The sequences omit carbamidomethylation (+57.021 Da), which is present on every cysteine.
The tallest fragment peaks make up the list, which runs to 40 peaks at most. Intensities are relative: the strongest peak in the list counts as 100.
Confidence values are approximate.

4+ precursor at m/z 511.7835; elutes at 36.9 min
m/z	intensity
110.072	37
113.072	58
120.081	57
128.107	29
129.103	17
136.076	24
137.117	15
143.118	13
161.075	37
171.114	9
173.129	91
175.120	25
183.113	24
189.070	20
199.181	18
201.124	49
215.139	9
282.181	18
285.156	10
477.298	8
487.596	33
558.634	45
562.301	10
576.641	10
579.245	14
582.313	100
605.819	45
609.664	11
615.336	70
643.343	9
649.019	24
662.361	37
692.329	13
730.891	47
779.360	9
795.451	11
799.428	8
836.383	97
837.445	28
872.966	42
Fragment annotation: 175.120 -> y1, 562.301 -> y10^2, 605.819 -> y11^2, 662.361 -> y12^2, 730.891 -> y13^2, 487.596 -> y13^3, 837.445 -> y16^2, 558.634 -> y16^3, 872.966 -> y17^2, 582.313 -> y17^3, 615.336 -> y18^3, 649.019 -> y19^3, 201.124 -> b2, 183.113 -> b2-H2O, 282.181 -> b3-H2O, 173.129 -> a2, 143.118 -> int(VA-CO), 171.114 -> int(VA), 285.156 -> int(VAGG), 110.072 -> imm(H)
What it could be:
1. VTVAGGVHISGLHTESAPRR	90%
Modifications: none
Precursor error: +3.7 ppm
Bond coverage: 9 of 19
Neutral mass: 2043.105 Da
Residues whose order the peaks leave open: G5-V7, G11-R19

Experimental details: Source organism: Homo sapiens. Conditions of this sample: extract: whole proteome; method: triplex SILAC (light/medium/heavy), basic reversed-phase fractionation, Q Exactive; silac mix: light DMSO, medium lenalidomide 1 uM, heavy lenalidomide 10 uM; fraction: 12. Enzyme: trypsin. Fragmentation mode: HCD.